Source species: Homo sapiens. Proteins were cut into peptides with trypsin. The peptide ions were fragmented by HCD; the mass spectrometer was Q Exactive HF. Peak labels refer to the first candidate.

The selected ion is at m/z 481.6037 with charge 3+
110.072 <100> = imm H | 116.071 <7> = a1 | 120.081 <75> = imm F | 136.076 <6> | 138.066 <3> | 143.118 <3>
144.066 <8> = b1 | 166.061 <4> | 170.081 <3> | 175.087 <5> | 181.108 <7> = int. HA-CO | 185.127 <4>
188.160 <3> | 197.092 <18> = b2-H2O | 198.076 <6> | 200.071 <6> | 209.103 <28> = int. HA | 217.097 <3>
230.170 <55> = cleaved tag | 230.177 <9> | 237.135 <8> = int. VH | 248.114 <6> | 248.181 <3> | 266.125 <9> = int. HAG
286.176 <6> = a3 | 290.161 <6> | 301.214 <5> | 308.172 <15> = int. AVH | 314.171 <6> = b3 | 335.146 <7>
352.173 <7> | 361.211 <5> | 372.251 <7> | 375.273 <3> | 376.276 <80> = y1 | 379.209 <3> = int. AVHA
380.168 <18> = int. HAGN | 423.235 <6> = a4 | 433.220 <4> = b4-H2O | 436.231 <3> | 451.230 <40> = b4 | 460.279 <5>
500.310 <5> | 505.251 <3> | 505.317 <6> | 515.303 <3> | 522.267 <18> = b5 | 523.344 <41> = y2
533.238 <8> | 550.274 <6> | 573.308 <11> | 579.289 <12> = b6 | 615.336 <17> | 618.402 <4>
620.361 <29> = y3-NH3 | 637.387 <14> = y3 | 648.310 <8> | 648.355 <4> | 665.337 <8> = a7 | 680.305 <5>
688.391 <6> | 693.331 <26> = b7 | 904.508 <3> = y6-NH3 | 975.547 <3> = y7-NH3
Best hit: [Acetyl]-TAVHAGNINFK[TMT6plex]
Confidence in the match: 0.99
Modifications: acetylation on the N-terminus and a TMT 6/10/11-plex tag on K11 | Error: +0.8 ppm | Cleavages seen: 9 of 10 | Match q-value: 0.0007 | Precursor neutral mass: 1441.789 Da | Order not shown by the fragments: A2-V3